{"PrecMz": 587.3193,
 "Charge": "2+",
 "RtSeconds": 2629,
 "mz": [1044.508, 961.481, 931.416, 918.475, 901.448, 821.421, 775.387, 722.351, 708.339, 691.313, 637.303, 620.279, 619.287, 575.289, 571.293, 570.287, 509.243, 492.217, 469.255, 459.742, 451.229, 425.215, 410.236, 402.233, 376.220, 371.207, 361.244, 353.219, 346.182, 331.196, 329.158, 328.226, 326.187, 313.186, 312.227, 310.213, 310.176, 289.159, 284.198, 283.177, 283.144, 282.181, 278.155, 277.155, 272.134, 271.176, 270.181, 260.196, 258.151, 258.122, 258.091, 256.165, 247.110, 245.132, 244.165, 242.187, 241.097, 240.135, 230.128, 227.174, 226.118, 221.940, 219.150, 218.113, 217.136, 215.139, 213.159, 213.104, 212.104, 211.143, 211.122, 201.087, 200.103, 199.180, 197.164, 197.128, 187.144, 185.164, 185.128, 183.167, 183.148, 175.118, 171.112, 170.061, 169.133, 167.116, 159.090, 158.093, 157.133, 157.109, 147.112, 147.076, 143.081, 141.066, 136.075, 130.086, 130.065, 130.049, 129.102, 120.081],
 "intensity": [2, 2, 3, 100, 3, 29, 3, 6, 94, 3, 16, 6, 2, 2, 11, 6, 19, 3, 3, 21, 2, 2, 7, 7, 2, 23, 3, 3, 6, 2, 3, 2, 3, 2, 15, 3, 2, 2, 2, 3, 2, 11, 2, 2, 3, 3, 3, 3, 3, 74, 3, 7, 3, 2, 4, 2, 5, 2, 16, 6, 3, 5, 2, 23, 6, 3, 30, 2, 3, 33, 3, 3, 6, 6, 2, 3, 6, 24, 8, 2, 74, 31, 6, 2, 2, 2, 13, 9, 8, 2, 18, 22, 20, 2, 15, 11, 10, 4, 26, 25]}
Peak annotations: 175.118 = y1; 289.159 = y2; 346.182 = y3; 509.243 = y4; 637.303 = y5; 708.339 = y6; 821.421 = y7; 918.475 = y8; 459.742 = y8^2; 143.081 = b2; 256.165 = b3; 353.219 = b4; 157.109 = y1-18; 158.093 = y1-17; 272.134 = y2-17; 329.158 = y3-17; 492.217 = y4-17; 620.279 = y5-17; 691.313 = y6-17; 901.448 = y8-17; 451.229 = y8-17^2; 282.181 = internal ALP; 313.186 = internal IAQ; 410.236 = internal PIAQ; 136.075 = Imm-Y
Proposed peptide: AALPIAQYGNR (prob. 0.99)
Molecular formula: C52H84N16O15; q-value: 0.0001; Observed mass: 1172.624 Da

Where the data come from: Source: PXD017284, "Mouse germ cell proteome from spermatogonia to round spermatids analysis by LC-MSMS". Organism(s): Mus musculus. Sample conditions: material: male germ cells; fraction: fraction 5. Proteins were digested with trypsin. The peptide ions were fragmented by HCD; the mass spectrometer was Q Exactive HF.